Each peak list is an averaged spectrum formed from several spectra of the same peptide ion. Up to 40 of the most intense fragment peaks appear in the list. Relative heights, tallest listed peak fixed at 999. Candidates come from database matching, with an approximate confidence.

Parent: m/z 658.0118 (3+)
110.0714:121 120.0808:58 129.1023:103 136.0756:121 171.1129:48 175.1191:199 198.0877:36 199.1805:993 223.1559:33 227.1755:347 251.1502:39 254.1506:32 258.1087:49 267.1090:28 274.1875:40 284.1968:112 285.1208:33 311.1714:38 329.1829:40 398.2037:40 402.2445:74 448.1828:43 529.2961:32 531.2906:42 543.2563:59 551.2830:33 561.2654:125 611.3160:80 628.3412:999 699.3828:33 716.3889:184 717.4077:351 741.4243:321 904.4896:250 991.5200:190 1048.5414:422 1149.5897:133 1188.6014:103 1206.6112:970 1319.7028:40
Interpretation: M[+15.9949]YTKIIGTGSYLPEQVR, probability 99%
Elemental formula: C88H142N22O27S
Theoretical neutral mass: 1971.0135 Da
Share of listed intensity explained: 80%
Protein: Beta-ketoacyl-[acyl-carrier-protein] synthase III (fabH, P0A6R0)
Protein's organism: Escherichia coli
Order not fixed by the main ion series: M1-I5
Fragment assignments: y5 at 628.3412; int(II-CO) at 199.1805; y11 at 1206.6112; y9 at 1048.5414; int(II) at 227.1755; y6 at 741.4243; y7 at 904.4896; y1 at 175.1191; y8 at 991.5200; y10 at 1149.5897; imm(Y) at 136.0756; int(IIG) at 284.1968; y11-H2O at 1188.6014; y5-NH3 at 611.3160; y3 at 402.2445; int(EQ) at 258.1087; int(IG) at 171.1129; y4 at 531.2906; y12 at 1319.7028; int(IGTG) at 329.1829; y2 at 274.1875

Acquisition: The sample is from Escherichia coli. Ion dissociation was performed by HCD.